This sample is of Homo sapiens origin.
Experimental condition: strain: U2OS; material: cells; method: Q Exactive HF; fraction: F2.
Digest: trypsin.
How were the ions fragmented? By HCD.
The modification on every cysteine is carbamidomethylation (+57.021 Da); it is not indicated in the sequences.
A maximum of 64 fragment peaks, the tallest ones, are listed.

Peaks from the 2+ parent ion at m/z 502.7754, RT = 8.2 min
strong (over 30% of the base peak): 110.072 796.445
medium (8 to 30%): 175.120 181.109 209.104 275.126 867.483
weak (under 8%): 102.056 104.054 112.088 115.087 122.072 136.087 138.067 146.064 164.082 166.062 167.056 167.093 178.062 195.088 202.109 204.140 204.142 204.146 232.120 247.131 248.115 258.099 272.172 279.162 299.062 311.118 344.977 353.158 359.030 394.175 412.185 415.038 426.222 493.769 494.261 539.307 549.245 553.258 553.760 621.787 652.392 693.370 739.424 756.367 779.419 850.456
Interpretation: HAGSLLNHR, toss-up, 50%; HAGSLINHR, toss-up, 50%
Observed mass: 1003.536 Da
Matched peaks (first sequence):
* 110.072 = immonium H
* 112.088 = immonium R-NH3
* 175.120 = y1
* 181.109 = a2
* 209.104 = b2
* 248.115 = b3-H2O
* 353.158 = b4
* 426.222 = y3
* 493.769 = precursor-H2O++
* 494.261 = precursor-NH3++
* 539.307 = y4
* 652.392 = y5
* 693.370 = b7
* 739.424 = y6
* 779.419 = y7-NH3
* 796.445 = y7
* 850.456 = y8-NH3
* 867.483 = y8